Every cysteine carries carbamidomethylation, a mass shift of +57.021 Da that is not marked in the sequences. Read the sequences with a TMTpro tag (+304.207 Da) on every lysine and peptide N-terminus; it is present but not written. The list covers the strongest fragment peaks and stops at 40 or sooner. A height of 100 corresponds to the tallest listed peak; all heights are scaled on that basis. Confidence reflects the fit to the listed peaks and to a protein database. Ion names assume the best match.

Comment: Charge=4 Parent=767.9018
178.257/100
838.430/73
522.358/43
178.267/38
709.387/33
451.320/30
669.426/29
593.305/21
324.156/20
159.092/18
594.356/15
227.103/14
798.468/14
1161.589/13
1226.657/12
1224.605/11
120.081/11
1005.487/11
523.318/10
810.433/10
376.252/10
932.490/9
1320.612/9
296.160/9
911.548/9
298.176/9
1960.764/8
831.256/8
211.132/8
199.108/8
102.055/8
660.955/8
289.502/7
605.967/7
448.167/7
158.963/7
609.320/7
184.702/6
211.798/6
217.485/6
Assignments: {"451.320": "y1", "522.358": "y2", "669.426": "y3", "798.468": "y4", "911.548": "y5", "1226.657": "y7", "376.252": "b1", "523.318": "b2", "594.356": "b3", "709.387": "b4", "838.430": "b5", "1161.589": "b8", "810.433": "a5", "199.108": "internal EP-CO", "227.103": "internal EP", "298.176": "internal PSL", "324.156": "internal EPP", "102.055": "Imm-E", "120.081": "Imm-F", "159.092": "Imm-W"}
Best match: AFADEPPEPEASPSLWEIEFAK, 0.99
PTMs: only the fixed ones; Calculated mass: 3067.5676 Da; Intensity explained: 57%; Cleavages seen: 12 of 21; Protein match: Small ribosomal subunit protein mS31 (Mrps31, Q61733); Organism: Mus musculus; Residues whose order the peaks leave open: P6-E8, P9-L15, W16-E17

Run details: The sample derives from Mus musculus. Sample details: material: heart. The protein sample was treated with trypsin for digestion. Mass spectrometer: Orbitrap Fusion Lumos. Fragmentation method: HCD.